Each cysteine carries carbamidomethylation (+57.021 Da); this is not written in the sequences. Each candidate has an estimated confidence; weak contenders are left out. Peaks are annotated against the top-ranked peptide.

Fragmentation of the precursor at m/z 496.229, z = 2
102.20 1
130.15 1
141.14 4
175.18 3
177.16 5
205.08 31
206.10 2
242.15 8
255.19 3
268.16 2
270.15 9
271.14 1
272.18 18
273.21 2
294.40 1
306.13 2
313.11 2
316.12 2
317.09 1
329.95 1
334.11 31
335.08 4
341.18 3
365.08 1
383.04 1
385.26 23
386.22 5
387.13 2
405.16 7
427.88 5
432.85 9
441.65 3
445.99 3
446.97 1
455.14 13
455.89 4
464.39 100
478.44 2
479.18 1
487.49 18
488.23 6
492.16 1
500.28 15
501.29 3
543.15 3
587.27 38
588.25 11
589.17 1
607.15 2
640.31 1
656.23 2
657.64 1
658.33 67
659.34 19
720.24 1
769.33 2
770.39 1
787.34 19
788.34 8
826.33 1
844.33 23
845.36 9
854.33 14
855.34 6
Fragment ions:
175.18,y1
177.16,a2
205.08,b2
255.19,y2-NH3
272.18,y2
334.11,b3
385.26,y3
386.22,y3 M+1
405.16,b4
487.49,prec-H2O++
492.16,b5
500.28,y4
501.29,y4 M+1
587.27,y5
588.25,y5 M+1
607.15,b6
658.33,y6
659.34,y6 M+1
769.33,y7-H2O
787.34,y7
788.34,y7 M+1
844.33,y8
845.36,y8 M+1
Ranked matches:
  M(ox)GEASDLPR [secure]
Mods: oxidation on M1 | Molecular formula: C39H66N12O16S | Matched intensity: 61% | Bonds covered: 8 of 8 | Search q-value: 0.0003 | Observed mass: 990.443 Da

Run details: Peptides were generated by digestion with trypsin. The fragmentation method was HCD. Low-resolution MS/MS; allow 0.5 m/z on fragment masses.